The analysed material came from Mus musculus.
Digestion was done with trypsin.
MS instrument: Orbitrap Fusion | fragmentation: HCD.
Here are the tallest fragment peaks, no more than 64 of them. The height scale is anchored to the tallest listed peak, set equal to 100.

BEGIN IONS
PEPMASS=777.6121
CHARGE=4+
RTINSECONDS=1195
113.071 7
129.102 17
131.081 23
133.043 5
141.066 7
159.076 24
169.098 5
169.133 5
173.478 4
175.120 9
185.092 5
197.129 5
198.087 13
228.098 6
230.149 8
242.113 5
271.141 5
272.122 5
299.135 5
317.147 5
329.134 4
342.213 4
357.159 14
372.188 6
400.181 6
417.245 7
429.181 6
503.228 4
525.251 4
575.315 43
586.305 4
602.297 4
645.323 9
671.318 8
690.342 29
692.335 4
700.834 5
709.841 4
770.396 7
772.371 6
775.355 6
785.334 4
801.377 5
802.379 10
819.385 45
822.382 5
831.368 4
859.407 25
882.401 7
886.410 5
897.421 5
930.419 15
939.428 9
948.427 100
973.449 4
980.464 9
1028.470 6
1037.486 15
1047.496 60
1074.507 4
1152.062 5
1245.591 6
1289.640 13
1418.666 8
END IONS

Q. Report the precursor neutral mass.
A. The m/z less the proton mass (1.00728), all multiplied by 4, is 3106.419 Da.

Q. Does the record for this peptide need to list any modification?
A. Yes, the peptide is modified: carbamidomethylation on C14 and a diglycine remnant of ubiquitin on K19.

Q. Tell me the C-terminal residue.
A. Arginine, symbol R.

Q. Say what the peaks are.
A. y1 +R 175.12; y3 +LE 417.25; y5 +GT 575.32; y6 +D 690.34; y7 +E 819.39; y8 +E 948.43; y9 +V 1047.50; y10 +K(gg) 1289.64; y10(2+) 645.32; y11 +E 1418.67; y11(2+) 709.84; y12(2+) +M 775.36; y14(2+) +PA 859.41; y15(2+) +C(cam) 939.43; y17(2+) +PV 1037.49; y19(2+) +TK 1152.06; y23(3+) 897.42; b2 +AS 159.08; b4 +GT 317.15; y7-H2O 801.38; y8-H2O 930.42; y11-H2O(2+) 700.83; y13-NH3(2+) 802.38; y17-H2O(2+) 1028.47; b2-H2O 141.07; b3-H2O 198.09; b4-H2O 299.14; b5-H2O 400.18; a2 131.08; int(PA) 169.10; int(PV-CO) 169.13; int(PV) 197.13; int(TK) 230.15; int(K(gg)V) 342.21; int(PVC(cam)) 357.16; int(EK(gg)) 372.19; int(PAME) 429.18; int(MEK(gg)) 503.23; int(PVC(cam)PA) 525.25; int(MEK(gg)V) 602.30; int(PAMEK(gg)) 671.32; imm. C(cam) 133.04

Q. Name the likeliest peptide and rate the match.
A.
#1 ASGTTSNGETKPVC(cam)PAMEK(gg)VEEDGTLER [0.99]

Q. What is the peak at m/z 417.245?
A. m/z 417.245 is labelled y3, which refers to the last 3 residues (LER), charge 1+.

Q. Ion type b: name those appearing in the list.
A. b2 and b4.